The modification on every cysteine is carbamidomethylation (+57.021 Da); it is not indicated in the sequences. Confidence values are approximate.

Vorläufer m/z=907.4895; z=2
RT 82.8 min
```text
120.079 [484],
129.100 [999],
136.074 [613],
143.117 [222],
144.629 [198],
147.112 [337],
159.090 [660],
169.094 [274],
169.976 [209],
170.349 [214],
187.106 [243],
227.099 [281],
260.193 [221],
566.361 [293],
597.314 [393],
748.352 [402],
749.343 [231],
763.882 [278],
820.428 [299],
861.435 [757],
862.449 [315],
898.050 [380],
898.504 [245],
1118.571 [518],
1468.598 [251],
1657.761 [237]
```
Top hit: ARYDEIIKEVSSYLK - 90%
Mods: none; Elemental formula: C82H132N20O26; Calculated mass: 1812.9622 Da; Intensity explained: 44%; Bond coverage: 6 of 14; Observed mass: 1812.964 Da; Order not shown by the fragments: A1-I6, K8-E9, S11-Y13
Fragment assignments:
m/z 129.100: y1-H2O
m/z 136.074: imm. Y
m/z 147.112: y1
m/z 260.193: y2
m/z 597.314: y5
m/z 748.352: b6
m/z 861.435: b7
m/z 1118.571: b9

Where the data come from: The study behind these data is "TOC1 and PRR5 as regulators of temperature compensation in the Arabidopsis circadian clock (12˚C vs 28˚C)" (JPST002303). Organism(s): Arabidopsis thaliana. Proteolysis: trypsin. Instrument and fragmentation method: Orbitrap Exploris 480, HCD.